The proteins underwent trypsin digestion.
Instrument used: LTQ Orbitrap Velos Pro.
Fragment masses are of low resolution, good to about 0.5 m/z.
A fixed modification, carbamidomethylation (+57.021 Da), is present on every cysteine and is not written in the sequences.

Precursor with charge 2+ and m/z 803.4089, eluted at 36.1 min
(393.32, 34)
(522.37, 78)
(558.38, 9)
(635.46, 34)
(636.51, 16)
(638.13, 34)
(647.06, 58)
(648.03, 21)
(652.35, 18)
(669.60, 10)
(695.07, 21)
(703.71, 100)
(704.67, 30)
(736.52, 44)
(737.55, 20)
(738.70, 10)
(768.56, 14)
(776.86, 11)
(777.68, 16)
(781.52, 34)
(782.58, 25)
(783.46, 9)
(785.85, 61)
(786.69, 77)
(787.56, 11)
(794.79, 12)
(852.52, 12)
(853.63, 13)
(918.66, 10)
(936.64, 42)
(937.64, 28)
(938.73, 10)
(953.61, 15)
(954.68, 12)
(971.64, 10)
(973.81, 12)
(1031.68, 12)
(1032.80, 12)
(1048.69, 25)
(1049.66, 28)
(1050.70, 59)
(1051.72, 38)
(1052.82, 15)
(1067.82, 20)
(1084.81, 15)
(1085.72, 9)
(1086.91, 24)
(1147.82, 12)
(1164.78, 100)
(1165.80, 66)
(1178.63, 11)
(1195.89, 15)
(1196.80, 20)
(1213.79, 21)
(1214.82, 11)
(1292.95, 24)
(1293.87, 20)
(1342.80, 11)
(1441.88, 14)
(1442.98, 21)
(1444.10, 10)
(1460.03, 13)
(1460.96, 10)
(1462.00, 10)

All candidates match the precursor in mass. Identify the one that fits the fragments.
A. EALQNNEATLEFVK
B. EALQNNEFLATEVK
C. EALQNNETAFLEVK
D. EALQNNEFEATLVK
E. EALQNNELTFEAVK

A
Matched b and y ions stand at 15 for A, 8 for B, 10 for C, 8 for D and 8 for E.

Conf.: firm, 99%
Annotated peaks: y3 (393.32), y4 (522.37), y5 (635.46), y5 isotope (636.51), y11++ (647.06), b6-H2O (652.35), y12++ (703.71), y6 (736.52), y6 isotope (737.55), b7-H2O (781.52), p-H2O++ (794.79), b8-H2O (852.52), y8-H2O (918.66), y8 (936.64), y8 isotope (937.64), b9-H2O (953.61), b9-H2O isotope (954.68), b9 (971.64), y9 (1050.70), y9 isotope (1051.72), b10 (1084.81), b10 isotope (1085.72), y10 (1164.78), y10 isotope (1165.80), b11 (1213.79), b11 isotope (1214.82), y11 (1292.95), y11 isotope (1293.87), b12-H2O (1342.80), b13-H2O (1441.88)